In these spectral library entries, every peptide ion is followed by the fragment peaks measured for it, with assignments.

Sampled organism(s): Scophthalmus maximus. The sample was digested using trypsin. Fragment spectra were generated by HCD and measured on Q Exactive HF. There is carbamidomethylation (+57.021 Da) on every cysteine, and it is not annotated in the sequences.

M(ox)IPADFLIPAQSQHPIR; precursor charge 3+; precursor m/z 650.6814
110.071  4 (immonium H),
114.841  5,
120.081  12 (immonium F),
124.112  3,
129.102  7,
131.118  5,
136.076  14,
141.102  9 (internal PA-CO),
147.113  5,
159.092  5,
169.097  7 (internal PA),
169.133  19,
173.092  5,
175.119  7 (y1),
185.129  5,
185.165  5,
199.181  4,
219.117  5,
233.132  83 (a2),
242.150  7,
261.127  11 (b2),
263.139  11,
284.125  18 (internal PAD),
376.186  5 (internal DFL),
385.257  7 (y3),
403.195  5,
431.192  14 (internal PADF),
447.223  4 (internal ADFL),
489.246  4,
516.283  7,
517.280  28 (y9++),
522.314  4 (y4),
544.276  35 (internal PADFL),
563.975  11 (y15+++),
573.334  4,
573.822  7 (y10++),
629.359  6,
641.848  6,
657.358  15 (internal PADFLI),
669.833  4,
686.414  4,
689.353  4,
737.407  5 (y6),
761.413  4 (y13++),
783.377  11,
803.443  7,
804.398  5 (b7),
831.458  5,
845.459  12 (y15++),
845.954  15 (y15++ isotope),
846.918  5,
865.460  5 (y7),
869.518  4,
882.446  8,
902.503  4,
936.498  5 (y8),
944.538  6,
977.479  4,
995.523  5,
1015.591  6,
1016.565  5,
1033.554  100 (y9),
1146.642  13 (y10),
1259.718  4 (y11)
ID confidence: 99%